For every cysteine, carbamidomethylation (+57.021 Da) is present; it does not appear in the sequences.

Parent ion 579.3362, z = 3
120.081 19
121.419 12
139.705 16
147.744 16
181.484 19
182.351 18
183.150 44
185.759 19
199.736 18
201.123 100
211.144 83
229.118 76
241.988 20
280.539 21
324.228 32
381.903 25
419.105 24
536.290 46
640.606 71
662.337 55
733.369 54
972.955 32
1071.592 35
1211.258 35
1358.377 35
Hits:
1. DLLPLLPGAIAGEIESK (very likely, 90%)
PTMs: none
Theoretical neutral mass: 1734.9768 Da
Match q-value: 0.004
From protein: Integrin beta-8 (Itgb8, Q0VBD0)
Precursor neutral mass: 1734.987 Da
Ion assignments:
662.337  y6
733.369  y7
536.290  y11²⁺
229.118  b2
201.123  a2
324.228  int(LLP)

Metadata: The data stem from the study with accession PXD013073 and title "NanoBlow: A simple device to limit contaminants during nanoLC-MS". The biological source of the sample is Mus musculus. Experimental condition: material: brain tryptic digest; dose: 100 ng peptide injected. Digestion protease: trypsin. Instrument used: Q Exactive. Fragmentation used: HCD.